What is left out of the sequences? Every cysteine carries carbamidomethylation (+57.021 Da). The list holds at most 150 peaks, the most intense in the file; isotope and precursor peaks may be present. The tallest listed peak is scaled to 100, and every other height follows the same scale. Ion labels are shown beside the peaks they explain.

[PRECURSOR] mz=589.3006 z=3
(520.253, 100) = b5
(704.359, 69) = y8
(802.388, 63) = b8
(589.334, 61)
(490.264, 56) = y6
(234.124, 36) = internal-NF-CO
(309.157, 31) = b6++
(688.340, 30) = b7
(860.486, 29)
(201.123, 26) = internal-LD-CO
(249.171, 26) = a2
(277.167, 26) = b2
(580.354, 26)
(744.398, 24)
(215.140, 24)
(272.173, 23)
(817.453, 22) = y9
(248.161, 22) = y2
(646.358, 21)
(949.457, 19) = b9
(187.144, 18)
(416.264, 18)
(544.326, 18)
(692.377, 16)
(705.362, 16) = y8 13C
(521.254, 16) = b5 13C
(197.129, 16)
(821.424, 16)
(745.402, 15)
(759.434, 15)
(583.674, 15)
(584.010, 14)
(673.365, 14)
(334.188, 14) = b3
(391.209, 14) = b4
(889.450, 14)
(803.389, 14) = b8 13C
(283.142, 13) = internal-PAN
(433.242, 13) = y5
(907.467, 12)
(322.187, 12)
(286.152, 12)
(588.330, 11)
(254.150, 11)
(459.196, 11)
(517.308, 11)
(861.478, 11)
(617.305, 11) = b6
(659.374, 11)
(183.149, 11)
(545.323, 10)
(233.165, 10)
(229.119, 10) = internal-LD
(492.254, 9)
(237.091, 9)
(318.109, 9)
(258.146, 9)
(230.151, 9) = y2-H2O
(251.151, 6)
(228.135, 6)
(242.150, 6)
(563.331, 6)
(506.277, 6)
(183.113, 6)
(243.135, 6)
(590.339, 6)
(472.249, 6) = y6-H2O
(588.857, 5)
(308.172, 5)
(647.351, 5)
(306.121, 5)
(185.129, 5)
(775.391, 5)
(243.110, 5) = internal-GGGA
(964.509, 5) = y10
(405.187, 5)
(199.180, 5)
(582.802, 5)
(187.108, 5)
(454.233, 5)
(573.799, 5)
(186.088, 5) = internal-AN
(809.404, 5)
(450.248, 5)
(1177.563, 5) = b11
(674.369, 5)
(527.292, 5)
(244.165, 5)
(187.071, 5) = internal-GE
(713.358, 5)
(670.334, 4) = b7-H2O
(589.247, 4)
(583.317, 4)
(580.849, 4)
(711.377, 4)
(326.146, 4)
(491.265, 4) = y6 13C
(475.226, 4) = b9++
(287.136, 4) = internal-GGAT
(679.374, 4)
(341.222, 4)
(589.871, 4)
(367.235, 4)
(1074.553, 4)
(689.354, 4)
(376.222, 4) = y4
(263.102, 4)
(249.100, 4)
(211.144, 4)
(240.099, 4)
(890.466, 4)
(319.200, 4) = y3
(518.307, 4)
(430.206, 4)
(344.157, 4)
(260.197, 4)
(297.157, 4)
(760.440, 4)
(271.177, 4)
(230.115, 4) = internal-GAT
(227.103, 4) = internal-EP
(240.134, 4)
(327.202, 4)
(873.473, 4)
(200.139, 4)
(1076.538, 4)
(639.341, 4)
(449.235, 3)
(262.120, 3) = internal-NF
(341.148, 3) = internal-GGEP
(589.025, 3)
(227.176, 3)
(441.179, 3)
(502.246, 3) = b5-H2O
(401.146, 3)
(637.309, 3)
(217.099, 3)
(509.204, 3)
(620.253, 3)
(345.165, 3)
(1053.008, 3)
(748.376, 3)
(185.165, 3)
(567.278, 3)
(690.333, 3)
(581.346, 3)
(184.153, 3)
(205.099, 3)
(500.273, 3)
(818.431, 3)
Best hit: (+26.02)-LHGGEPANFLDVGGGATK
Confidence in the match: highly likely
Modifications: an acetaldehyde adduct on the N-terminus
Calculated mass: 1764.8795 Da
Matched intensity: 45%
Backbone bonds with an ion: 15 of 17
Measured neutral mass: 1764.880 Da

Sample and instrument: Sample details: organism: Escherichia coli prey with Bdellovibrio bacteriovorus predator; strain: B. bacteriovorus HD100 Δbd0875 on E. coli S17-1; material: empty bdelloplasts enriched by Percoll gradient; genotype: predator deletion of bd0875 (MIDAS adhesin). Proteolysis was carried out with trypsin. Instrument and fragmentation method: Q Exactive, HCD.